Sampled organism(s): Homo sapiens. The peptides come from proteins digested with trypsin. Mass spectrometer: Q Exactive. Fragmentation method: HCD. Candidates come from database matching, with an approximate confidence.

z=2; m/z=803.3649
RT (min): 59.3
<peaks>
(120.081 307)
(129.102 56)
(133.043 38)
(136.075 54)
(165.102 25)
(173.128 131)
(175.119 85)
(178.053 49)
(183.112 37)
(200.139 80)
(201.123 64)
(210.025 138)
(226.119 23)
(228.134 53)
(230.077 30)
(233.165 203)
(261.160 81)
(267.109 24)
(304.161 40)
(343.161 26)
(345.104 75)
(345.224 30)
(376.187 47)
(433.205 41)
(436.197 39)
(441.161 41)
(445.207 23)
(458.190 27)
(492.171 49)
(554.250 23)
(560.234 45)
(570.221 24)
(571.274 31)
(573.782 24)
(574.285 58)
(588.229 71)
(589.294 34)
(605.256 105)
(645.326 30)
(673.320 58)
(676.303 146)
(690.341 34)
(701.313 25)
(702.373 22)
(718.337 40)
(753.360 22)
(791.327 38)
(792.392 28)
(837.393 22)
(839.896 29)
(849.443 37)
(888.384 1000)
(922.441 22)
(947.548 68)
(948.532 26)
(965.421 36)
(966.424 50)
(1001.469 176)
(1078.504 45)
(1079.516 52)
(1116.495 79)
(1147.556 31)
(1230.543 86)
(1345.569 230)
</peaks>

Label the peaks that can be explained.
120.081 is immonium F; 175.119 is y1; 230.077 is internal-DN; 233.165 is a2; 261.160 is b2; 304.161 is y2; 343.161 is internal-NDL; 345.104 is internal-DND; 376.187 is b3; 433.205 is y3; 458.190 is internal-DNDL; 492.171 is internal-FDND; 588.229 is b5-NH3; 605.256 is b5; 676.303 is y5; 690.341 is a6; 701.313 is b6-NH3; 718.337 is b6; 791.327 is y6; 888.384 is y7; 1001.469 is y8; 1116.495 is y9; 1230.543 is y10; 1345.569 is y11

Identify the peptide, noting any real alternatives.
LFDNDLPDGWEER (0.99)